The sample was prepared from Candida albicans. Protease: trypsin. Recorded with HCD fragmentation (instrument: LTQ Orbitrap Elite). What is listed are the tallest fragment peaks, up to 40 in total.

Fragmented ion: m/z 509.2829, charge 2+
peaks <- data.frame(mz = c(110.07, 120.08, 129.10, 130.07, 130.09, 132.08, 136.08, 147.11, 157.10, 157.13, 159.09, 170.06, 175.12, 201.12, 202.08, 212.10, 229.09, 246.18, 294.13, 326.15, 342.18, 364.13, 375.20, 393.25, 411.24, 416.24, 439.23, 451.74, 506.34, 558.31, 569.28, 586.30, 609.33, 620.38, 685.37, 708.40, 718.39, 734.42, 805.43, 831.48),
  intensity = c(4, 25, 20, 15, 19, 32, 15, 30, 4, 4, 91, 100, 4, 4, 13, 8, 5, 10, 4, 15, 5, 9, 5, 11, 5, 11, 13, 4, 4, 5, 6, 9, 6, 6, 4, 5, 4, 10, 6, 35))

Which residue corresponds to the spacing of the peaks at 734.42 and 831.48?
It works out to 97.06, which fits proline (P) (residue mass 97.05).

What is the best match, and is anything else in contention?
{"WPNNLFVK": 0.99}

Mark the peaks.
y1 147.11, y2 246.18, y3 393.25, y4 506.34, y5 620.38, y6 734.42, y7 831.48, y7^2 416.24, y1-18 129.10, y1-17 130.09, internal PN 212.10, internal NN 229.09, internal PNN 326.15, internal NNL 342.18, internal NLF 375.20, internal PNNL 439.23, internal PNNLF 586.30, internal PNNLFV 685.37, imm(F) 120.08, imm(W) 159.09

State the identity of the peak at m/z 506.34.
m/z 506.34, ion y4, the last 4 residues (LFVK), charge 1+.